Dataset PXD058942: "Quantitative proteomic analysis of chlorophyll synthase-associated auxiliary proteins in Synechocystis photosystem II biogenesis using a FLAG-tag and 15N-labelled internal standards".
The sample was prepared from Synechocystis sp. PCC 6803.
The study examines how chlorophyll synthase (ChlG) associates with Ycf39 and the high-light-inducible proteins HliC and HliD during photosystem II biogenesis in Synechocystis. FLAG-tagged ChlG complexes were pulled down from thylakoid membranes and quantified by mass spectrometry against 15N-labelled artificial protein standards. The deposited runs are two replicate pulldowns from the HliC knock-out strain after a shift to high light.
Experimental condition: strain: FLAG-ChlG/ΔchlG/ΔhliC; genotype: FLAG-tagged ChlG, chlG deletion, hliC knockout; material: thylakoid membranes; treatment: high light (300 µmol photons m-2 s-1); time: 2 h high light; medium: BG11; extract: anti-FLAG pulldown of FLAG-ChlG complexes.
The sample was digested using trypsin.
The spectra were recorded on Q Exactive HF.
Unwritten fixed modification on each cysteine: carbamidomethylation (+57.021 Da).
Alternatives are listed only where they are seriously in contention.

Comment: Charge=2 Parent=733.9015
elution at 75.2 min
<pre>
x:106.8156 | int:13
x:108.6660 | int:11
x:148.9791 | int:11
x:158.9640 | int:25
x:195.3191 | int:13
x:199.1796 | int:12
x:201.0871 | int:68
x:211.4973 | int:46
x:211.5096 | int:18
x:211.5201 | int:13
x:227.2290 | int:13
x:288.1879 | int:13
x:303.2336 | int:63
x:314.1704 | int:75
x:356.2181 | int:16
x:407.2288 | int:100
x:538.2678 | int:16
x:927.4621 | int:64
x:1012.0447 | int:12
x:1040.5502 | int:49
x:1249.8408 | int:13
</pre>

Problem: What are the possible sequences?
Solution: EALIILEFMPYK
Confidence: 99%

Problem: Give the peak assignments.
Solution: 201.0871 b2; 314.1704 b3; 356.2181 int. ILE; 407.2288 y3; 538.2678 y4; 927.4621 y7; 1040.5502 y8

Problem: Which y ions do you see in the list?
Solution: y3, y4, y7 and y8.

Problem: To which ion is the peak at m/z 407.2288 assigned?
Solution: The peak at m/z 407.2288 comes from y3, that is, the last 3 residues (PYK), charge 1+.